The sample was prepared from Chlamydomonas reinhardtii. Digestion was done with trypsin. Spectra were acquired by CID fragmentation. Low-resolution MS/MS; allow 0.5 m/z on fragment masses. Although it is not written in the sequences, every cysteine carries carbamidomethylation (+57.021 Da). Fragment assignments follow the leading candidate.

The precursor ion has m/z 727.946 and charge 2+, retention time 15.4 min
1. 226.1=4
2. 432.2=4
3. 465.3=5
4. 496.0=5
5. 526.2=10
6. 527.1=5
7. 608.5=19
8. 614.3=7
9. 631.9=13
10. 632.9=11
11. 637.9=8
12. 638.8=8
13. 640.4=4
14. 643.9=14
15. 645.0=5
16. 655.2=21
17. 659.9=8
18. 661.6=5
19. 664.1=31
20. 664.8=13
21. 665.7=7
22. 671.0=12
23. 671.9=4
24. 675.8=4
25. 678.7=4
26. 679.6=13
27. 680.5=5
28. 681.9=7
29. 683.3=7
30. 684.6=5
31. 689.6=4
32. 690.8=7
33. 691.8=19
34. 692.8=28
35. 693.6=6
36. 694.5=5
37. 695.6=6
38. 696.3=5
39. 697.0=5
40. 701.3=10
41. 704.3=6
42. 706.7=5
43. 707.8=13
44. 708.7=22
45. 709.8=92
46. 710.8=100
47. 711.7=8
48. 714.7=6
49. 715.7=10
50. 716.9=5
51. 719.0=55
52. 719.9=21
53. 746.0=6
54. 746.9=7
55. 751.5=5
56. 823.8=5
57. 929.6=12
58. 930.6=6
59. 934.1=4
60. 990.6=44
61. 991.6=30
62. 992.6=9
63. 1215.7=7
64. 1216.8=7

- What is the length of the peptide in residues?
  15 residues.

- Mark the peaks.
  465.3 = b5; 526.2 = y5; 608.5 = y12^2; 643.9 = y13^2; 679.6 = y14^2; 704.3 = b8; 719.0 = prec-H2O^2; 751.5 = y7; 929.6 = b10; 930.6 = b10 M+1; 990.6 = y10; 991.6 = y10 M+1; 1215.7 = y12; 1216.8 = y12 M+1

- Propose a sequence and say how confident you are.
  PAAPKPAAPKPGPKK (99%)